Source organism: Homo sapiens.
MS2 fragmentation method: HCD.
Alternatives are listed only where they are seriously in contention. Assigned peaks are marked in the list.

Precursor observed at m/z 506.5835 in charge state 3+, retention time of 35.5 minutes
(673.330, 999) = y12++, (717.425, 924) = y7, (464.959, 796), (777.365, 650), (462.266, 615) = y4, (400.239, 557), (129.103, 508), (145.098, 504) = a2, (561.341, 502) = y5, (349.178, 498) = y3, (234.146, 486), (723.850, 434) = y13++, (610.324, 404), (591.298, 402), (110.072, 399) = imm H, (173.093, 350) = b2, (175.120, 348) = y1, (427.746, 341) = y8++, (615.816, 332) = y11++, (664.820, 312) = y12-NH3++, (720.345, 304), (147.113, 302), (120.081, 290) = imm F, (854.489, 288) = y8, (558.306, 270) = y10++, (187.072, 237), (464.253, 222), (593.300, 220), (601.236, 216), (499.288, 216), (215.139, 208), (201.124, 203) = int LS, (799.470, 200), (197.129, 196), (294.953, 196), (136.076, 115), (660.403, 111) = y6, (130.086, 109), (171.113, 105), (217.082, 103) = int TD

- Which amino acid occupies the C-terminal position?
  The residue is arginine (R).

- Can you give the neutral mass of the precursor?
  1516.729 Da, calculated as (m/z − 1.00728) × 3.

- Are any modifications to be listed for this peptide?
  No, none.

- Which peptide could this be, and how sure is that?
  ATDDFNHGVVLSSR (confidence 0.99)

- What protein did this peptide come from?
  Neuralized-like protein 4 (NEURL4, Q96JN8), residues 545 to 558.

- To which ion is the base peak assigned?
  The peak at m/z 673.330 is the ion y12++, which here means the last 12 residues (DDFNHGVVLSSR), charge 2+.